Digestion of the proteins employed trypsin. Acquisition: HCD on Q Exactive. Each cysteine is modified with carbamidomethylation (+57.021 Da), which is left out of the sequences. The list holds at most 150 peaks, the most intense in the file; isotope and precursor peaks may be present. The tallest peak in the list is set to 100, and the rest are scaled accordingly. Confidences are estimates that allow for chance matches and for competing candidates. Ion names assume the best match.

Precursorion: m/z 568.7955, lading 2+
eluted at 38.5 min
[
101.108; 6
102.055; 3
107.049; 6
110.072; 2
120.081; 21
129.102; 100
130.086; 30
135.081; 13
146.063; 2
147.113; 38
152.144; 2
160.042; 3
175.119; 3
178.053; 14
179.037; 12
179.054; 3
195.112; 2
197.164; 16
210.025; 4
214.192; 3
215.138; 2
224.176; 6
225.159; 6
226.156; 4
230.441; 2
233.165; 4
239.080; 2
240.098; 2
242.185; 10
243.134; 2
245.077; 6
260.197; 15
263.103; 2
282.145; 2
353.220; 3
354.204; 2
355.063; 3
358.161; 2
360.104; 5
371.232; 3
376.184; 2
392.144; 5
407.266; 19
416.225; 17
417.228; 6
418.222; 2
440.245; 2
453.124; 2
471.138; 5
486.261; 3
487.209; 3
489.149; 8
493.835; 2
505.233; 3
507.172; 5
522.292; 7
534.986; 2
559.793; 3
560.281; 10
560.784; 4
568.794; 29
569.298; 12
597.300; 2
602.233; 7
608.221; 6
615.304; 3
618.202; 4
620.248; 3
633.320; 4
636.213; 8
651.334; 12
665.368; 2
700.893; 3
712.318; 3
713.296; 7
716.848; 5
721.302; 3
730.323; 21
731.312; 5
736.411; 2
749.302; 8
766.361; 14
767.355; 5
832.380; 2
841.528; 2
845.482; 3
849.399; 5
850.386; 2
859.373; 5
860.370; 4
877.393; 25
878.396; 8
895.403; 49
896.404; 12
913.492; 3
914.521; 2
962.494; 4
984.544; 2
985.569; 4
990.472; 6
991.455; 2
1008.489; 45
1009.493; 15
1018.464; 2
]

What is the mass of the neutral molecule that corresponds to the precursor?
1135.576 Da = 2 × (m/z − 1.00728).

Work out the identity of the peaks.
101.108 (a1), 102.055 (Imm-E), 120.081 (Imm-F), 129.102 (y1-18), 130.086 (y1-17), 147.113 (y1), 214.192 (a2), 215.138 (internal LE-28), 224.176 (b2-18), 225.159 (b2-17), 242.185 (b2), 243.134 (internal LE), 245.077 (internal ED), 260.197 (y2), 263.103 (internal DF), 353.220 (b3-18), 354.204 (b3-17), 358.161 (internal LED), 360.104 (internal DED), 371.232 (b3), 376.184 (internal DFL), 392.144 (internal EDF), 407.266 (y3), 486.261 (b4), 489.149 (internal EDED), 505.233 (internal EDFL), 507.172 (internal DEDF), 522.292 (y4), 559.793 (precursor-18^2), 560.281 (precursor-17^2), 560.784 (precursor-17^2+i), 568.794 (precursor^2), 569.298 (precursor^2+i), 615.304 (b5), 633.320 (y5-18), 651.334 (y5), 712.318 (b6-18), 713.296 (b6-17), 730.323 (b6), 766.361 (y6), 849.399 (a7), 877.393 (b7), 878.396 (b7+i), 895.403 (y7), 896.404 (y7+i), 990.472 (b8), 991.455 (y8-17), 1008.489 (y8), 1009.493 (y8+i)

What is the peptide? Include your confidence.
KLEDEDFLK
Posterior probability: 99%

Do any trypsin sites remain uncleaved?
Count: 1. Location: after K1.